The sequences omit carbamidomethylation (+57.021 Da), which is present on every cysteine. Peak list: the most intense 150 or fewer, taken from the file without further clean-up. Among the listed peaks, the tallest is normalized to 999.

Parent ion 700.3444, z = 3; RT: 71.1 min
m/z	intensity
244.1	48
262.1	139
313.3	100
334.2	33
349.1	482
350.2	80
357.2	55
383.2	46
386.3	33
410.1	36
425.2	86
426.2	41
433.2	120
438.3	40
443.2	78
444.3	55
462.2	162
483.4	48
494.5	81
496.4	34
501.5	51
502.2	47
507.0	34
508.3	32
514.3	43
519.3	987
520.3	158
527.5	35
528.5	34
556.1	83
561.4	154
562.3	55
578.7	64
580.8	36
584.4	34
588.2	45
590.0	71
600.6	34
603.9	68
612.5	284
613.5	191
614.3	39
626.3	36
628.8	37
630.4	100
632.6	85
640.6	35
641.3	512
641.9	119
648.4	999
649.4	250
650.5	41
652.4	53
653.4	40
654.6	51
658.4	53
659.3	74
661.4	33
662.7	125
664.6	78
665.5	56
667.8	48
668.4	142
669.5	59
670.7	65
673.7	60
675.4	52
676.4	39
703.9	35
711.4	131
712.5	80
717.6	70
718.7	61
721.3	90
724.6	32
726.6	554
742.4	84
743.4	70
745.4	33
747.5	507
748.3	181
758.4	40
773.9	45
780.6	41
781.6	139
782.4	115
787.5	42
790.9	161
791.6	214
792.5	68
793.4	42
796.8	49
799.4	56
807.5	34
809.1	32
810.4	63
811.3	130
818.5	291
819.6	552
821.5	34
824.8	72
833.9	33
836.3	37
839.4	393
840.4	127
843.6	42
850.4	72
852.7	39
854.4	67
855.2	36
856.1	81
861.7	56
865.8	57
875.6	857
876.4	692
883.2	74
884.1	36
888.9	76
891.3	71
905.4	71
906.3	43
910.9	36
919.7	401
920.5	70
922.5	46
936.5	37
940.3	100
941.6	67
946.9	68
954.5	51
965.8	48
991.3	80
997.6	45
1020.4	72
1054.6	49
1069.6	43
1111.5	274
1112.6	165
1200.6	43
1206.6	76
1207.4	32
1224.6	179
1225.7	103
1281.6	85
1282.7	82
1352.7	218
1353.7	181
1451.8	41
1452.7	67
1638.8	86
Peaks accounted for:
262.1  y2
349.1  y3
462.2  y4
519.3  y5
648.4  y6
747.5  y7
818.5  y8
875.6  y9
833.9  y17++
334.2  b2
433.2  b3
561.4  b4
839.4  b6
940.3  b7
997.6  b8
1054.6  b9
1111.5  b10
556.1  b10++
1224.6  b11
1281.6  b12
641.3  b12++
1352.7  b13
1451.8  b14
726.6  b14++
790.9  b15++
819.6  b16++
919.7  b18++
659.3  b5-NH3
922.5  b7-H2O
1206.6  b11-H2O
350.2  y3 M+1
520.3  y5 M+1
562.3  b4 M+1
649.4  y6 M+1
748.3  y7 M+1
840.4  b6 M+1
1112.6  b10 M+1
1207.4  b11-H2O M+1
1225.7  b11 M+1
1282.7  b12 M+1
1353.7  b13 M+1
Best hit: WFVQDYTGGGLGAVEGLSSR - 99%
Modifications: none
Calculated monoisotopic mass: 2098.0120 Da
Precursor neutral mass: 2098.011 Da
Order not shown by the fragments: W1-F2, D5-Y6, S19-R20

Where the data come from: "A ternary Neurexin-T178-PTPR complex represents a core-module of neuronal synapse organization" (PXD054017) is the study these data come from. Species in the dataset: Mus musculus and Rattus norvegicus. Sample conditions: material: brain membrane fraction; treatment: affinity purification with anti-XKR6; method: Orbitrap Elite, CID top10. The peptides come from proteins digested with trypsin. The fragment scans are low resolution (about ±0.5 m/z).